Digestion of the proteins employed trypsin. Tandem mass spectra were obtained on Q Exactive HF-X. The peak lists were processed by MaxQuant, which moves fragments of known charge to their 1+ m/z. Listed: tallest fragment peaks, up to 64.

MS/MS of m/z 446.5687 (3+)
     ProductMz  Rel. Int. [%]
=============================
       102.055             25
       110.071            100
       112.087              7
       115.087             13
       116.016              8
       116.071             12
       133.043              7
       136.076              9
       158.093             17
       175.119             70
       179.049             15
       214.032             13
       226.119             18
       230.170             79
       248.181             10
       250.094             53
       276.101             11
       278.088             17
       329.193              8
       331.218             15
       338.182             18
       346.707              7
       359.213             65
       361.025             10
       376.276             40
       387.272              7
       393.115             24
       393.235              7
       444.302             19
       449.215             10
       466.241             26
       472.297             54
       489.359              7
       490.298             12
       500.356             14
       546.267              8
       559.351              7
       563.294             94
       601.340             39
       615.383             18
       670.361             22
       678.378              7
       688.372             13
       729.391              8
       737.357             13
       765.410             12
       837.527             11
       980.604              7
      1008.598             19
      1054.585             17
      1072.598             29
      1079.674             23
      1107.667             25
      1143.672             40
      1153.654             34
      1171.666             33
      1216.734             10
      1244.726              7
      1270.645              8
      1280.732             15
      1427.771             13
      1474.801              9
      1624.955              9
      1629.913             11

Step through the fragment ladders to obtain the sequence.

A neutral mass of 1336.684 Da follows from the precursor at m/z 446.5687 with charge 3+.

y series, read from the C-terminus, starting from water plus a proton (19.018):
y1 175.119: +156.101 = R
y2 338.182: +163.063 = Y
y3 466.241: +128.059 = Q
y4 563.294: +97.053 = P
y6 737.357: +174.063 = tentatively S + S
Going from the last y ion to the whole peptide (MH+): 600.33 = a stretch that the mass alone does not identify

b series from the N-terminal end, starting value H+ (1.007):
b1 359.213: +358.206 = E with the terminal +229.16
b2 472.297: +113.084 = L/I
b3 601.340: +129.043 = E
b4 688.372: +87.032 = S

b 688.372 plus y 563.294 differs from the neutral mass plus two protons by 87.03 = S

The peptide matched here is [TMT6plex]-EIESSPQYR; its mass is calculated as 1336.683 Da. These steps cannot tell L from I.

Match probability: 99%
Matched peaks:
102.055: imm. E
112.087: imm. R-NH3
136.076: imm. Y
158.093: y1-NH3
175.119: y1
230.170: cleaved tag
331.218: a1
338.182: y2
359.213: b1
444.302: a2
449.215: y3-NH3
466.241: y3
472.297: b2
546.267: y4-NH3
563.294: y4
601.340: b3
670.361: b4-H2O
688.372: b4
737.357: y6